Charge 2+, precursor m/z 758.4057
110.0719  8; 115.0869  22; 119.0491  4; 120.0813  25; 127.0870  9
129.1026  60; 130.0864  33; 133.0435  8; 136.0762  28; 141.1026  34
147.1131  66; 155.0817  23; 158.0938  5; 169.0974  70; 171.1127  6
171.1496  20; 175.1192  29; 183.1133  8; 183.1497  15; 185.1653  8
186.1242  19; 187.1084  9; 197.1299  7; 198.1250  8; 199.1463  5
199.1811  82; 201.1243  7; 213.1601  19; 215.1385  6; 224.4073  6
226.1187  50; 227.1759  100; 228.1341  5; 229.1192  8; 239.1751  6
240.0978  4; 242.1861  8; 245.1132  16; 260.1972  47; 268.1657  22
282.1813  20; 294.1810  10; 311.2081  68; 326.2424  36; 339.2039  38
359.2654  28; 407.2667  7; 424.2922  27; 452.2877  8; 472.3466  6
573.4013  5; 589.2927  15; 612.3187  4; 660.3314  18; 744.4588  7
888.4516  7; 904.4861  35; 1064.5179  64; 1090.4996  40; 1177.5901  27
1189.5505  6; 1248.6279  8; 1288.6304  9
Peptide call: LGPALC[+57.0215]C[+57.0215]GNTIVLK (almost certain)
Elemental formula: C65H114N18O19S2
Calculated monoisotopic mass: 1514.7949 Da
Share of listed intensity explained: 48%
Cleavages seen: 11 of 13
From protein: aldehyde dehydrogenase (NAD(+)) (SMACR_06449, A0A8S8ZH80)
Organism: Sordaria macrospora
Observed mass: 1514.797 Da
Residues the ladder does not order: L1-G2, G8-N9
Explained peaks: 311.21: a4, 147.11: y1, 1064.52: y9, 129.10: y1-H2O, 226.12: int. GPA, 260.20: y2, 339.20: b4, 326.24: int. IVL, 904.49: y8, 130.09: y1-NH3, 359.27: y3, 1177.59: y10, 424.29: a5, 268.17: b3, 282.18: int. PAL, 133.04: imm C(cam), 452.29: b5, 242.19: y2-H2O, 1248.63: y11, 744.46: y7, 171.11: b2, 472.35: y4, 573.40: y5, 612.32: b6

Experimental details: The sample derives from Sordaria macrospora. Proximity labeling (BioID) with a smaller miniTurboID biotin ligase was tested in the filamentous fungus Sordaria macrospora, using the STRIPAK interactor SCI1 as bait. Strains expressing SCI1-TurboID, SCI1-miniTurboID (complementing a sci1 deletion) or free TurboID (control) were grown in three biological replicates, and biotinylated proteins were enriched and identified by label-free LC-MS. The sample: material: mycelium, biotin affinity-enriched proteins; medium: Biomalt maize medium. The protein sample was treated with trypsin for digestion. Run on Q Exactive HF. Peaks come from MaxQuant's processed lists, in which most multiply charged fragments are given as 1+.